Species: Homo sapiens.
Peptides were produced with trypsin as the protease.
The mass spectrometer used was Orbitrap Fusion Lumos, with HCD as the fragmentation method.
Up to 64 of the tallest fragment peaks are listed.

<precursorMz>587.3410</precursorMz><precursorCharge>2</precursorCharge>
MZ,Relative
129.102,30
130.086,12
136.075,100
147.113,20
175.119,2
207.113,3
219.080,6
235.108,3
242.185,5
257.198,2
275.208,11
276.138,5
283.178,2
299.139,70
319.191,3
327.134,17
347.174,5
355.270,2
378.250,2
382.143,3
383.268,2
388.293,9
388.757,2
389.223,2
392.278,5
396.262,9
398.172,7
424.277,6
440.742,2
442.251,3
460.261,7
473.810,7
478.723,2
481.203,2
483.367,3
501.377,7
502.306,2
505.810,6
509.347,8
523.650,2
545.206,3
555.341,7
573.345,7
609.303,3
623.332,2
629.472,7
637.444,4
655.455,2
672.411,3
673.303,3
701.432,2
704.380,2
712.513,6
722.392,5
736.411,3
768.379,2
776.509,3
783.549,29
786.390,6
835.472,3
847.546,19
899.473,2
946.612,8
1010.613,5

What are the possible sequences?
YYAM(ox)KILKK [0.99]

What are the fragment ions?
147.113 (y1), 275.208 (y2), 388.293 (y3), 501.377 (y4), 629.472 (y5), 776.509 (y6), 388.757 (y6 2+), 847.546 (y7), 424.277 (y7 2+), 1010.613 (y8), 505.810 (y8 2+), 327.134 (b2), 398.172 (b3), 545.206 (b4), 673.303 (b5), 786.390 (b6), 899.473 (b7), 129.102 (y1-H2O), 130.086 (y1-NH3), 257.198 (y2-H2O), 483.367 (y4-H2O), 712.513 (y6-CH4SO), 783.549 (y7-CH4SO), 392.278 (y7-CH4SO 2+), 946.612 (y8-CH4SO), 473.810 (y8-CH4SO 2+), 609.303 (b5-CH4SO), 722.392 (b6-CH4SO), 768.379 (b6-H2O), 835.472 (b7-CH4SO), 299.139 (a2), 555.341 (precursor-CH4SO 2+), 207.113 (int YA-CO), 219.080 (int AM(ox)), 235.108 (int YA), 242.185 (int KI), 276.138 (int M(ox)K), 347.174 (int AM(ox)K), 355.270 (int KIL), 382.143 (int YAM(ox)), 389.223 (int M(ox)KI), 460.261 (int AM(ox)KI), 502.306 (int M(ox)KIL), 136.075 (Y immonium)